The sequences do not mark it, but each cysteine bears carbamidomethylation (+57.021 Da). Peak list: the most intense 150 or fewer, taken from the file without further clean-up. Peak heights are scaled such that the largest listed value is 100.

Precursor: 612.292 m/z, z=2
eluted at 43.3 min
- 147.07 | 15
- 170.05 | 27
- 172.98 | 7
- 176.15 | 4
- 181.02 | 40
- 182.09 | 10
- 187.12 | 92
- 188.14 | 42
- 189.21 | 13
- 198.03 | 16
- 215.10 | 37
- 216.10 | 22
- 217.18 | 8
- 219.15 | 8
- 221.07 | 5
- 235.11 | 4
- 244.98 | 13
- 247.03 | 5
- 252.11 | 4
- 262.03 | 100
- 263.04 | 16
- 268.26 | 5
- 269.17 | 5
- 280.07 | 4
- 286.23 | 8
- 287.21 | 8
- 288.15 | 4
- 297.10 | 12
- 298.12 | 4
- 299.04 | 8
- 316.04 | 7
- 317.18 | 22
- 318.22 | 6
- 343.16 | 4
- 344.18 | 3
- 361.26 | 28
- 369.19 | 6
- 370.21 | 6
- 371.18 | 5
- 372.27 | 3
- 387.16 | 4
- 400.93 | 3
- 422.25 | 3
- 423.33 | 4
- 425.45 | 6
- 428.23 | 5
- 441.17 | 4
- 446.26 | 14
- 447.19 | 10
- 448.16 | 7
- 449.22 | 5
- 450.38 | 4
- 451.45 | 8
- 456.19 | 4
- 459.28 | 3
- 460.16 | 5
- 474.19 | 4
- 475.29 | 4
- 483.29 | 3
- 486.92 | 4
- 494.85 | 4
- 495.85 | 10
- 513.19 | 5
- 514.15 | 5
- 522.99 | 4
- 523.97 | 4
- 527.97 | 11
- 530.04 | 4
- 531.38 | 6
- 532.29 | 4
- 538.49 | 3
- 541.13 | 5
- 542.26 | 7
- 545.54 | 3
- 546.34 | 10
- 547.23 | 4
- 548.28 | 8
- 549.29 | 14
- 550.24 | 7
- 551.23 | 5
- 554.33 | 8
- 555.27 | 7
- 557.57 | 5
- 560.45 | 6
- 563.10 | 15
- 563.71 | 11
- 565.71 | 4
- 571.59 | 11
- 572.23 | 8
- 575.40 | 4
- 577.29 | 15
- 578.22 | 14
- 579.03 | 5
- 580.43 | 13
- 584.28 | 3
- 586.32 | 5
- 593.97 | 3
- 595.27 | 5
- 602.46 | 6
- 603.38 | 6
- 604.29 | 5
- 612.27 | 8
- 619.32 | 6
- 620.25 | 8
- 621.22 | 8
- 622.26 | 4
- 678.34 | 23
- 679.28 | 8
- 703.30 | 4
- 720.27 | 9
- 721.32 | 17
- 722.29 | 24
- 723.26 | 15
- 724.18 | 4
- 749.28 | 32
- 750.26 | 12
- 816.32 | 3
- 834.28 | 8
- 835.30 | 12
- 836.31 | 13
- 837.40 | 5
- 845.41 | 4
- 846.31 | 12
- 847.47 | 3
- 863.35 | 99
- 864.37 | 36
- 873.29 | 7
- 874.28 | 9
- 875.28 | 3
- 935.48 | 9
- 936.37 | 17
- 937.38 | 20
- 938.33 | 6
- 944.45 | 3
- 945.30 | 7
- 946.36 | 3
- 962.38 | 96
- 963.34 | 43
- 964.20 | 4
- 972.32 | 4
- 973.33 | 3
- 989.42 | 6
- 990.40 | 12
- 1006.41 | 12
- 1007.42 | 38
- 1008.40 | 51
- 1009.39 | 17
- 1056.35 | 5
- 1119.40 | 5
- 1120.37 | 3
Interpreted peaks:
* 147.07 = y1 +K
* 317.18 = y3 +GL
* 446.26 = y4 +E
* 577.29 = y5 +M
* 678.34 = y6 +T
* 749.28 = y7 +A
* 863.35 = y8 +N
* 962.38 = y9 +V
* 262.03 = b2 +NM(ox)
* 428.23 = y4-H2O
* 845.41 = y8-H2O
* 846.31 = y8-NH3
* 944.45 = y9-H2O
* 244.98 = b2-NH3
* 343.16 = b3-H2O
* 936.37 = a9
* 679.28 = y6 isotope
* 750.26 = y7 isotope
* 847.47 = y8-NH3 isotope
* 864.37 = y8 isotope
* 963.34 = y9 isotope
Call: NM(ox)VNATMEGLK (very strong, 99%)
PTMs: oxidation on M2 | Chemical formula: C49H86N14O18S2 | Monoisotopic mass: 1222.5686 Da | Cleavages seen: 8 of 10 | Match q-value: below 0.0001 | From protein: Small ribosomal subunit protein uS5 (rpsE, D6GQ55)

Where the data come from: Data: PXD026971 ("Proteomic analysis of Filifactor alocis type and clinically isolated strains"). The biological material was derived from Filifactor alocis. Experimental condition: material: cells; medium: fastidious anaerobe agar; time: 3 days; extract: tryptic digest (PreOmics iST). Enzymatic digestion was performed using trypsin. Recorded with HCD fragmentation (instrument: Orbitrap Fusion). Low-resolution MS/MS; allow 0.5 m/z on fragment masses.